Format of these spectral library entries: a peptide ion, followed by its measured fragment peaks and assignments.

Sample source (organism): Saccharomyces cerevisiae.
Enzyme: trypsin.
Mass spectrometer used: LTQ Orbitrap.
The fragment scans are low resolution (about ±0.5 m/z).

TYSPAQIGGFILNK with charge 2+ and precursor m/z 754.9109
m/z: 237.1, h: 63, annotation: a2
m/z: 265.0, h: 67, annotation: b2
m/z: 374.3, h: 62, annotation: y3
m/z: 487.4, h: 92, annotation: y4
m/z: 579.5, h: 693, annotation: y11^2
m/z: 614.0, h: 176, annotation: y12-H2O^2
m/z: 623.0, h: 999, annotation: y12^2
m/z: 630.4, h: 74, annotation: b6-H2O
m/z: 634.5, h: 64, annotation: y5
m/z: 690.5, h: 75
m/z: 691.4, h: 94, annotation: y6
m/z: 711.6, h: 166
m/z: 712.6, h: 81
m/z: 718.5, h: 67
m/z: 723.7, h: 67
m/z: 726.5, h: 118
m/z: 731.5, h: 84, annotation: y7-NH3
m/z: 732.7, h: 100
m/z: 735.9, h: 72
m/z: 736.6, h: 170
m/z: 737.6, h: 207
m/z: 738.5, h: 73
m/z: 739.1, h: 64
m/z: 739.9, h: 70
m/z: 741.7, h: 63
m/z: 742.6, h: 119
m/z: 743.5, h: 93
m/z: 744.1, h: 75
m/z: 745.3, h: 277
m/z: 746.0, h: 325, annotation: prec-H2O^2
m/z: 748.6, h: 61, annotation: y7
m/z: 861.6, h: 186, annotation: y8
m/z: 872.7, h: 83
m/z: 989.6, h: 90, annotation: y9
m/z: 994.6, h: 71, annotation: a10
m/z: 1117.7, h: 71, annotation: b11-H2O
m/z: 1135.5, h: 77, annotation: b11
m/z: 1157.6, h: 432, annotation: y11
m/z: 1244.7, h: 349, annotation: y12
m/z: 1362.4, h: 102, annotation: b13
Estimated confidence: 99%